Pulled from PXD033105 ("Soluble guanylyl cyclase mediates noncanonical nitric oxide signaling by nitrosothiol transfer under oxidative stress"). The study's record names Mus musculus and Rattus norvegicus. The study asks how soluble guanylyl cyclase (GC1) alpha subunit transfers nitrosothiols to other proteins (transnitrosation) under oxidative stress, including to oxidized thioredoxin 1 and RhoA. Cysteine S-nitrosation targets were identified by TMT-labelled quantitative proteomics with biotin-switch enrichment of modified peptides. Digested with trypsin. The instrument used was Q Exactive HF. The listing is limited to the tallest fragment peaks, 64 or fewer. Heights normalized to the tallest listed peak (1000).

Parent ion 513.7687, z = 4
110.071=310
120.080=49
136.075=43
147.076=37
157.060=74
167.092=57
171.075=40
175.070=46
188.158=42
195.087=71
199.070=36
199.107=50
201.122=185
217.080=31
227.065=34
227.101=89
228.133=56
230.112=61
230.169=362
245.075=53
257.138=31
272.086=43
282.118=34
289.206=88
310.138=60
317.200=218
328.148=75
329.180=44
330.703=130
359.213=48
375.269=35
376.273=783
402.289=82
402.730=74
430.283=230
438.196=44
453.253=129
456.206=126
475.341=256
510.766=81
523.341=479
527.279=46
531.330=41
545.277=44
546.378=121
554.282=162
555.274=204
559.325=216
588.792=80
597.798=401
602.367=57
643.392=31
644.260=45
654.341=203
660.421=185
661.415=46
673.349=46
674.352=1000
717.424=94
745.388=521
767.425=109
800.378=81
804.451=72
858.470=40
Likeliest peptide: [+229.1629]-SLEDALSSDTSGHFK[+229.1629]
Match confidence: confident, 99%
Lower-ranked matches: none close
Mods: a TMT 6/10/11-plex tag on the N-terminus and a TMT 6/10/11-plex tag on K15
Calculated mass: 2051.0577 Da
Explained intensity: 76%
Bond coverage: 14 of 14
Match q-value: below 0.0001
Stretches of unproven order: none
Ions assigned:
  376.273 y1
  523.341 y2
  330.703 y3^2+
  717.424 y4
  359.213 y4^2+
  804.451 y5
  402.730 y5^2+
  453.253 y6^2+
  510.766 y7^2+
  554.282 y8^2+
  597.798 y9^2+
  654.341 y10^2+
  317.200 b1
  430.283 b2
  559.325 b3
  674.352 b4
  745.388 b5
  858.470 b6
  545.277 y8-18^2+
  588.792 y9-18^2+
  289.206 a1
  402.289 a2
  531.330 a3
  147.076 int SS-28
  157.060 int SS-18
  167.092 int GH-28
  175.070 int SS
  195.087 int GH
  199.070 int DT-18
  201.122 int LS
  217.080 int DT
  227.065 int ED-18
  245.075 int ED
  282.118 int SGH
  110.071 H immonium
  120.080 F immonium
  230.169 cleaved tag